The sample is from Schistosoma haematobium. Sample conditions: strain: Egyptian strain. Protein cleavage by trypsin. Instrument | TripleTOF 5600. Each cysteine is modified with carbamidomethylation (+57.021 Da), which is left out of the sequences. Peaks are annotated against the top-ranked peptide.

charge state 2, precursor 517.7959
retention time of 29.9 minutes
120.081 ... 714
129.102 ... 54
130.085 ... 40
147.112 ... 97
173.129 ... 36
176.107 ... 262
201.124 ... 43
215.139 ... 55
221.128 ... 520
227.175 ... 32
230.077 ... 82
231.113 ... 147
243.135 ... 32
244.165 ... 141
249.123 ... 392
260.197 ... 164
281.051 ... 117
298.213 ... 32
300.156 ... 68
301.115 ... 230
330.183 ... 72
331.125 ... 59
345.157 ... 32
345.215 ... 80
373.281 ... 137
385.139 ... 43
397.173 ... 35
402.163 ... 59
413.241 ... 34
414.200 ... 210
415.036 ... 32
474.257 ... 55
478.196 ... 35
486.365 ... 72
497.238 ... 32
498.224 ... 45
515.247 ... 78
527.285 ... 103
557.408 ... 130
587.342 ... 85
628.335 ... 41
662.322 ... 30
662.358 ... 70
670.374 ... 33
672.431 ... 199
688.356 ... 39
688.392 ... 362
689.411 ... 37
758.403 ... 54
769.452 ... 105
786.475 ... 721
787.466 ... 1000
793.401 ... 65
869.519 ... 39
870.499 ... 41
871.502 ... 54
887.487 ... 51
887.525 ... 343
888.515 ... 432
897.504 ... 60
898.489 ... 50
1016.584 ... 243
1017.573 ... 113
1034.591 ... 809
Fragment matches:
- precursor, 1034.591
- y7, 786.475
- Imm-F, 120.081
- a2, 221.128
- b2, 249.123
- y8, 887.525
- internal-NDA, 301.115
- internal-NDAL, 414.200
- y6, 672.431
- y2, 260.197
- b2-H2O, 231.113
- y3, 373.281
- y5, 557.408
- y7-NH3, 769.452
- y1, 147.112
- internal-ND, 230.077
- y4, 486.365
- internal-DAL, 300.156
- internal-TND, 331.125
- internal-TNDA, 402.163
- y1-H2O, 129.102
- y8-NH3, 870.499
- y1-NH3, 130.085
- y8-H2O, 869.519
- b4, 478.196
- internal-DALI, 413.241
- internal-ALI, 298.213
- b3-H2O, 345.157
- internal-LI, 227.175
- b6, 662.322
Peptide: FTNDALILK - 0.99
Calculated mass: 1033.5808 Da
Error: -3.4 ppm
Share of listed intensity explained: 58%
Bond coverage: 8 of 8
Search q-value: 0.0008
From protein: Transaldolase (TALDO1, A0A6A5DZR9)
Neutral mass: 1033.577 Da